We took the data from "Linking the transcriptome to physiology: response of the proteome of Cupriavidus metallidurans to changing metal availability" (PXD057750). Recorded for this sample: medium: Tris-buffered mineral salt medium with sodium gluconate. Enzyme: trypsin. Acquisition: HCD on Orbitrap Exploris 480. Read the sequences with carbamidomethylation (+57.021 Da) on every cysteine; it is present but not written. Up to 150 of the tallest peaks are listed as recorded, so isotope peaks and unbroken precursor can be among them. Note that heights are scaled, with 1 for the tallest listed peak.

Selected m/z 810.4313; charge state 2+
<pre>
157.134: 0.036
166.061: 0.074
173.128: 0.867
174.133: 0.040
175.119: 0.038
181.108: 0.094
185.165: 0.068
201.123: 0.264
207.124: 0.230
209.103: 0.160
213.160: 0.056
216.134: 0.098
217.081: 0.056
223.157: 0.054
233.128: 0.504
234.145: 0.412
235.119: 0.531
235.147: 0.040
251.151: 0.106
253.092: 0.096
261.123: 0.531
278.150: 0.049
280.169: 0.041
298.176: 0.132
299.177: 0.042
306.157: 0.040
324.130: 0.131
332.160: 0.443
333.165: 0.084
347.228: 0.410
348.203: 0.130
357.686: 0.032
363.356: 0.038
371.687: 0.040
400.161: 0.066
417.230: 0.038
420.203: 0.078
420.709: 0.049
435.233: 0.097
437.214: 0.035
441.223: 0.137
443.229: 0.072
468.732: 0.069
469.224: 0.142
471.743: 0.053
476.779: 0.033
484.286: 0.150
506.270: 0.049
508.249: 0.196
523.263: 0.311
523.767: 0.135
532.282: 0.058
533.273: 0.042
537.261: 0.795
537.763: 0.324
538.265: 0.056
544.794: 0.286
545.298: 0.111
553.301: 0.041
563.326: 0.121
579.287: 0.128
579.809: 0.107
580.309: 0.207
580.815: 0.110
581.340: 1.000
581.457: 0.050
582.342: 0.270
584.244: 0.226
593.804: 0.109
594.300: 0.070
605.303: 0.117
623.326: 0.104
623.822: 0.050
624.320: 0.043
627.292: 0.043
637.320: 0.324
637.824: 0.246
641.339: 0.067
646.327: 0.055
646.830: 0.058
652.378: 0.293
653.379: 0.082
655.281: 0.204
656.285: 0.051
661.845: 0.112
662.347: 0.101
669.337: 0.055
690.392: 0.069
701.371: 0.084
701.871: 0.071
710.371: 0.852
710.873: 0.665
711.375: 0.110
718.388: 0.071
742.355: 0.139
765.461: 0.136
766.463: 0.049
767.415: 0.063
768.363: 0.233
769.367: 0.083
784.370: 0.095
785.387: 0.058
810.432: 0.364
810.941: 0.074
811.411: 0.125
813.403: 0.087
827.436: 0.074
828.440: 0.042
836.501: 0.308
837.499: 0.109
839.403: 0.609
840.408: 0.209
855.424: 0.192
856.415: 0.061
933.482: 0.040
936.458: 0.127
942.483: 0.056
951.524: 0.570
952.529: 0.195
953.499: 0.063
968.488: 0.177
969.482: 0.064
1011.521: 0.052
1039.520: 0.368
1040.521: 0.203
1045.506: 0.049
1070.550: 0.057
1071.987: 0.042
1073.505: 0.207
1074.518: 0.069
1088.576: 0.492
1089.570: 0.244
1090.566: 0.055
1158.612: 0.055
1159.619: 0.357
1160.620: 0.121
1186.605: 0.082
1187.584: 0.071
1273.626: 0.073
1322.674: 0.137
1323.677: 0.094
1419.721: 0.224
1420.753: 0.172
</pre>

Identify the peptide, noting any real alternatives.
SLPYAHDALAPHISK - firm, 99%

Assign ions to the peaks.
mz,ion
581.340,y5
173.128,a2
710.371,y13^2
710.873,y13^2 isotope
951.524,y9
235.119,int(PH)
261.123,int(PY)
233.128,int(PY-CO)
1088.576,y10
332.160,int(PYA)
234.145,y2
347.228,y3
1039.520,b10
810.432,precursor^2
1159.619,y11
637.320,b12^2
836.501,y8
652.378,y6
544.794,y10^2
582.342,y5 isotope
201.123,b2
637.824,b12^2 isotope
1089.570,y10 isotope
207.124,int(PH-CO)
584.244,int(PYAHD)
1419.721,y13
580.309,y11^2
655.281,int(PYAHDA)
1040.521,b10 isotope
952.529,y9 isotope
968.488,b9
209.103,int(AH)
484.286,y4
1322.674,y12
765.461,y7
298.176,b3
324.130,int(AHD)
348.203,int(PHI)
563.326,y5-H2O
1160.620,y11 isotope
661.845,y12^2
545.298,y10^2 isotope
711.375,y13^2 2nd isotope
580.815,y11^2 isotope
837.499,y8 isotope
251.151,int(HI)
662.347,y12^2 isotope
216.134,y2-H2O
435.233,int(PHIS)
253.092,int(HD)
784.370,b7
1323.677,y12 isotope
181.108,int(AH-CO)
701.371,y13-H2O^2
333.165,int(PYA) isotope
653.379,y6 isotope
810.941,precursor^2 isotope
1273.626,b12
443.229,b4-H2O
701.871,y13-H2O^2 isotope
641.339,a6
532.282,b5
669.337,b6
1090.566,y10 2nd isotope
223.157,int(HI-CO)
1011.521,a10
656.285,int(PYAHDA) isotope
766.463,y7 isotope
299.177,b3 isotope
280.169,b3-H2O
306.157,int(APH)
235.147,y2 isotope
174.133,a2 isotope
437.214,int(HDAL)